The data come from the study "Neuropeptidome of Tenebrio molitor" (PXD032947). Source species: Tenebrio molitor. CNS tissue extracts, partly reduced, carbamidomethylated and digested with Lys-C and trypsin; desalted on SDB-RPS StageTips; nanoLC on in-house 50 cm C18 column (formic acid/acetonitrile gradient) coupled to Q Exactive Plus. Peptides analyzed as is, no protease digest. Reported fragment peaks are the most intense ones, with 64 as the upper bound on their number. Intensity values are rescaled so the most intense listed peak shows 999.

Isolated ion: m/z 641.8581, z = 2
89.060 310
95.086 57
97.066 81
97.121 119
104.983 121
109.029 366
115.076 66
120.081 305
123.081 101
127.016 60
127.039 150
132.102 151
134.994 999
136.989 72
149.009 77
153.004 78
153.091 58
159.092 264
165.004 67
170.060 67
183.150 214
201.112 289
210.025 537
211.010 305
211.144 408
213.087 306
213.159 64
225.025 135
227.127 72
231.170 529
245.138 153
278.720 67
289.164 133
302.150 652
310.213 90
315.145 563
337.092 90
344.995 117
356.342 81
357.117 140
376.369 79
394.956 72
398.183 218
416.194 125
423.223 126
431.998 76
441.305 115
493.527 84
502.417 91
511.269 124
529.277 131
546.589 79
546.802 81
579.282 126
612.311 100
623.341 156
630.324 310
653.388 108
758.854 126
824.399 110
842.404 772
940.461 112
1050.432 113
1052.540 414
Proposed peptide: WQTITPDPLVL
Reliability: very strong, 99%
Lower-ranked matches: none close
PTMs: none | Formula: C61H95N13O17 | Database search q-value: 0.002 | Protein: Galectin domain-containing protein (GEV33_008451, A0A8J6LBI4) | Protein positions: 902-912 | Measured neutral mass: 1281.702 Da | Residues the ladder does not order: W1-Q2, P6-D7, P8-L9
Marked peaks: 132.102 is y1 | 159.092 is imm W | 213.159 is y2-H2O | 231.170 is y2 | 310.213 is int. PLV | 315.145 is b2 | 398.183 is b3-H2O | 416.194 is b3 | 423.223 is int. PDPL | 441.305 is y4 | 511.269 is b4-H2O | 529.277 is b4 | 612.311 is b5-H2O | 630.324 is b5 | 653.388 is y6 | 824.399 is b7-H2O | 842.404 is b7 | 1052.540 is b9